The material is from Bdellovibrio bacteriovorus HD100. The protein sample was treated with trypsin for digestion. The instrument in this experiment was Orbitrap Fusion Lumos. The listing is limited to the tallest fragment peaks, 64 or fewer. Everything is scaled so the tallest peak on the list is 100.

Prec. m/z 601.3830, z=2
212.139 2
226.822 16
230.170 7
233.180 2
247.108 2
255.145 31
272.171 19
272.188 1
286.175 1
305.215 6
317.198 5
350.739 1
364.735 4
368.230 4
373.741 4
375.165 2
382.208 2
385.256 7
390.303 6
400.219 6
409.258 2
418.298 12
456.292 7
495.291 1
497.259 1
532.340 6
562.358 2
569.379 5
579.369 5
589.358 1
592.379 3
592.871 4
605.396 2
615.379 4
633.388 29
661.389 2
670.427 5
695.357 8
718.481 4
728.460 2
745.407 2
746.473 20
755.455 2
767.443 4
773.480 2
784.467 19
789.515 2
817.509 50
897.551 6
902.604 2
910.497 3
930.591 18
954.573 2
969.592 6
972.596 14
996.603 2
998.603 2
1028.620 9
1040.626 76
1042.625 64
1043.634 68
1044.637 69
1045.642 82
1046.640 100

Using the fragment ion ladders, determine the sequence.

The precursor ion at m/z 601.3830 carries charge 2+, so its neutral mass is 1200.751 Da.

The y series is read from the C-terminus and starts from water plus a proton (19.018):
y2 272.171: +253.153 = perhaps P + R (order unknown)
y3 385.256: +113.085 = L/I
y4 456.292: +71.036 = A
y5 569.379: +113.087 = L/I
y6 670.427: +101.048 = T
y7 784.467: +114.040 = N
From the last y ion up to MH+: 417.29 = L/I with the terminal +304.21

Reading from the N-terminal end, the b series starts at a proton (1.007):
b1 418.298: +417.291 = L/I with the terminal +304.21
b2 532.340: +114.042 = N
b3 633.388: +101.048 = T
b4 746.473: +113.085 = L/I
b5 817.509: +71.036 = A
b6 930.591: +113.082 = L/I
Subtract the last b ion from the whole peptide (MH+, less water): 253.16 = perhaps P + R (order unknown)

Partial sequence: [TMTpro]-LNTLAL<253.153>. I and L are not distinguished.

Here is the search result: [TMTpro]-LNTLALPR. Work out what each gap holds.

PR weighs 253.154, for the gap of 253.153.
The peptide's calculated mass is 1200.751 Da.

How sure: near certain, 99%
Peak assignments: 817.509 = b5, 255.145 = y2-NH3, 633.388 = b3, 746.473 = b4, 784.467 = y7, 272.171 = y2, 930.591 = b6, 418.298 = b1, 456.292 = y4, 385.256 = y3, 400.219 = int NTLA, 390.303 = a1, 305.215 = intact tag, 532.340 = b2, 569.379 = y5, 670.427 = y6, 368.230 = y3-NH3, 767.443 = y7-NH3, 718.481 = a4, 615.379 = b3-H2O, 592.871 = prec-NH3(2+), 592.379 = prec-H2O(2+), 605.396 = a3, 902.604 = a6, 789.515 = a5, 728.460 = b4-H2O, 286.175 = int TLA